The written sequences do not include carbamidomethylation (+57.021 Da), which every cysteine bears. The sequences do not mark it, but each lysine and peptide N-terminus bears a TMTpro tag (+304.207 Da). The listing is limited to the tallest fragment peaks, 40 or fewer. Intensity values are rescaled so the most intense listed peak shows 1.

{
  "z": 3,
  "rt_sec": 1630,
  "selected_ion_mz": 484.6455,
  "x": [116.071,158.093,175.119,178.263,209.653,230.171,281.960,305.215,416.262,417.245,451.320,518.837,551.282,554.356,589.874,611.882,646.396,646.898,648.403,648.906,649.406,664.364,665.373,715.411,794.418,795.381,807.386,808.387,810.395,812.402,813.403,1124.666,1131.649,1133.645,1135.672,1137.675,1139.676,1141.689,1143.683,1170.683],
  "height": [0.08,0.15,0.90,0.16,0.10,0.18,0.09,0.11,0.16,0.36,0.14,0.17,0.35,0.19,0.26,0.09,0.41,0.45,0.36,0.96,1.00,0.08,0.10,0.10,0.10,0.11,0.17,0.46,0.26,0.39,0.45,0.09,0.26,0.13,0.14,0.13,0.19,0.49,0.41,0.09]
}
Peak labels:
y1-NH3 158.09
y1 175.12
intact tag 305.22
y4 416.26
b4++ 518.84
b5++ 554.36
b6++ 589.87
y7 715.41
Best match: KLGEAAVR, 0.99
Modified residues: only the fixed ones
Chemical formula: C52[13C]14H116N14[15N]4O17
Error: +2.0 ppm
Backbone bonds with an ion: 5 of 7
From protein: Methylcrotonoyl-CoA carboxylase subunit alpha, mitochondrial (Mccc1, Q99MR8)
Position in protein: 297-304
Measured neutral mass: 1450.915 Da
Residues the ladder does not order: L2-E4

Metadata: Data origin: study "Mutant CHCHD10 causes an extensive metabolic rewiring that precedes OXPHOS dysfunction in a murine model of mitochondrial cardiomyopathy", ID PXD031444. Species sampled: Mus musculus. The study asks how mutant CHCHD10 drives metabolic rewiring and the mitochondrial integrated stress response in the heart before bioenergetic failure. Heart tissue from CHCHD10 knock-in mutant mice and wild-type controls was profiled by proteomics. Sample conditions: material: heart. enzyme=trypsin. Note that the data were acquired on Orbitrap Fusion Lumos with HCD fragmentation.